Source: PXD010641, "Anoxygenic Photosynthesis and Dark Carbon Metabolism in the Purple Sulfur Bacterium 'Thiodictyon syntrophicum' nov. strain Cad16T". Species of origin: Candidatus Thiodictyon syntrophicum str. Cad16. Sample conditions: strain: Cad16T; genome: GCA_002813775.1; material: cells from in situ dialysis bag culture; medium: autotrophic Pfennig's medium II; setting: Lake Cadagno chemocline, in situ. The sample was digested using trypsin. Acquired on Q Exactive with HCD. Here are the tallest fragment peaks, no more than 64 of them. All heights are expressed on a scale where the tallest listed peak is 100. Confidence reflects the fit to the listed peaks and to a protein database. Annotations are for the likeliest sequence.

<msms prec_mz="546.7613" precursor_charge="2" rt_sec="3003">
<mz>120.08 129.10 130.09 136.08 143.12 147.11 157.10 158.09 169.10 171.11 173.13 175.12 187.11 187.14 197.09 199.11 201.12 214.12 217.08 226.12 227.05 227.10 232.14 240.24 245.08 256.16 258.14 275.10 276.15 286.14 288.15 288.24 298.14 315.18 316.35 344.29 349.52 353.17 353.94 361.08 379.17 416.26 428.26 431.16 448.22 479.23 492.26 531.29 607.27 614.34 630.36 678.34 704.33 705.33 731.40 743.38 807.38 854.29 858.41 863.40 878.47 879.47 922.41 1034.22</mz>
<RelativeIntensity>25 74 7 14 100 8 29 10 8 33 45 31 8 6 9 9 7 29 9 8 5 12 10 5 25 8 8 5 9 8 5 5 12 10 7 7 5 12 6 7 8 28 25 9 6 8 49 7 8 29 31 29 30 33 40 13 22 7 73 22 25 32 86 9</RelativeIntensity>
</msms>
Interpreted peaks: y1 at 175.12, y2 at 232.14, y3 at 379.17, y4 at 492.26, y5 at 678.34, y6 at 807.38, y7 at 922.41, b2 at 171.11, b3 at 286.14, y1-NH3 at 158.09, y3-CH4SO at 315.18, y4-CH4SO at 428.26, y5-CH4SO at 614.34, y6-CH4SO at 743.38, y7-CH4SO at 858.41, a2 at 143.12, a3 at 258.14, int(DEW) at 431.16
Top candidate: AVDEWLM(+15.99)GR
Chance of being right: 99%
Molecular formula: C47H73N13O15S; Monoisotopic mass: 1091.5070 Da; Backbone bonds with an ion: 7 of 8; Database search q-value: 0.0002; Order not fixed by the main ion series: A1-V2